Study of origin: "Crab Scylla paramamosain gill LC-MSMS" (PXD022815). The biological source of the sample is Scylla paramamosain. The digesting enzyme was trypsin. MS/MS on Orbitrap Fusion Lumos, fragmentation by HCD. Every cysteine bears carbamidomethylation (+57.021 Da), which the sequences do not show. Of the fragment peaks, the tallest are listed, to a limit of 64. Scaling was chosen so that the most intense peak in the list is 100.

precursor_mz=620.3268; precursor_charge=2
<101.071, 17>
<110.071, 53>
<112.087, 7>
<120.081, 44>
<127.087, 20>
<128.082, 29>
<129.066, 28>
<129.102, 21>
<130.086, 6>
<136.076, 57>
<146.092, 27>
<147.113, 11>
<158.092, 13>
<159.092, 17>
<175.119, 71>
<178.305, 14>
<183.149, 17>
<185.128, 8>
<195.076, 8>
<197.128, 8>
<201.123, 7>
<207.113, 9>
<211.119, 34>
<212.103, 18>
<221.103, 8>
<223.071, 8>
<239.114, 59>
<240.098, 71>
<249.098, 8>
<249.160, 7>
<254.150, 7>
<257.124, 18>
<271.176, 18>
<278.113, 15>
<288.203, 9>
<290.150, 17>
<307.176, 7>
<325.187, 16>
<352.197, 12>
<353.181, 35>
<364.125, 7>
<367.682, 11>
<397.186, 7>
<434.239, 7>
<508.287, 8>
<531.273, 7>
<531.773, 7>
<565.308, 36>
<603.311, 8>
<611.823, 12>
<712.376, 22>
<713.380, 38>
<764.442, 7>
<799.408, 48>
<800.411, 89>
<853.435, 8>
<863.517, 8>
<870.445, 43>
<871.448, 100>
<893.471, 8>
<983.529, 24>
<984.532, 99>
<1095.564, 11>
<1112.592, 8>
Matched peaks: 175.119 (y1), 288.203 (y2), 508.287 (y4), 565.308 (y5), 712.376 (y6), 799.408 (y7), 870.445 (y8), 983.529 (y9), 257.124 (b2), 158.092 (y1-NH3), 271.176 (y2-NH3), 434.239 (y3-NH3), 239.114 (b2-H2O), 240.098 (b2-NH3), 352.197 (b3-H2O), 353.181 (b3-NH3), 101.071 (a1), 185.128 (internal LA), 278.113 (internal GGY), 112.087 (imm. R-NH3), 120.081 (imm. F), 136.076 (imm. Y)
First choice: QQLASFGGYLR - high, 99%
Modified residues: none
Error: -1.4 ppm
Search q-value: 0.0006
Source protein: Basement membrane-specific heparan sulfate proteoglycan core protein-like (O3P69_003489, A0AAW0UHW4)
Position in protein: 2181-2191
Organism: Scylla paramamosain
Neutral mass: 1238.639 Da